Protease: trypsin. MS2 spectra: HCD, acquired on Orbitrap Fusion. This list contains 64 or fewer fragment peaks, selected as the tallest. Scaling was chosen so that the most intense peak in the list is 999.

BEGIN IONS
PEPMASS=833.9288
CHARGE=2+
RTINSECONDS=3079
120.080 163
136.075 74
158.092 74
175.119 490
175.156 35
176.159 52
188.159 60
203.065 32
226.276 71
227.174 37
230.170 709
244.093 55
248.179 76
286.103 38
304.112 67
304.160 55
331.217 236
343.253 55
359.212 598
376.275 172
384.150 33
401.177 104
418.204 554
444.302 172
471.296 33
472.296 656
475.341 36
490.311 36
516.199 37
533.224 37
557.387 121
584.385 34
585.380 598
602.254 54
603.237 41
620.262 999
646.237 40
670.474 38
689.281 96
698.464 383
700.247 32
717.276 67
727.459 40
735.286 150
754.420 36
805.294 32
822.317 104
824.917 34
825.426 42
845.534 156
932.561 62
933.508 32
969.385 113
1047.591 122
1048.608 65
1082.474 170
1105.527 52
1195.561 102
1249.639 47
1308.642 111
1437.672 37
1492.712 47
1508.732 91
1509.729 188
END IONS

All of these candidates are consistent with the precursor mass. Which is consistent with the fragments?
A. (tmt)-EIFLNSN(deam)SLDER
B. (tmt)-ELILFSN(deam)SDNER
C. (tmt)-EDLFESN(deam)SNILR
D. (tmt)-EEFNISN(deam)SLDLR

B
b and y ion matches: 8 for A, 19 for B, 4 for C and 4 for D.

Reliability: confident
Ion assignments: 120.080 is imm. F | 158.092 is y1-NH3 | 175.119 is y1 | 203.065 is int. SN(deam) | 227.174 is int. LI | 230.170 is intact tag | 244.093 is int. NE | 304.160 is y2 | 331.217 is a1 | 359.212 is b1 | 401.177 is y3-NH3 | 418.204 is y3 | 444.302 is a2 | 472.296 is b2 | 516.199 is y4-NH3 | 533.224 is y4 | 557.387 is a3 | 585.380 is b3 | 602.254 is y5-H2O | 603.237 is y5-NH3 | 620.262 is y5 | 698.464 is b4 | 717.276 is y6-H2O | 735.286 is y6 | 805.294 is y7-NH3 | 822.317 is y7 | 824.917 is parent-H2O^2+ | 845.534 is b5 | 932.561 is b6 | 969.385 is y8 | 1047.591 is b7 | 1082.474 is y9 | 1195.561 is y10 | 1249.639 is b9 | 1308.642 is y11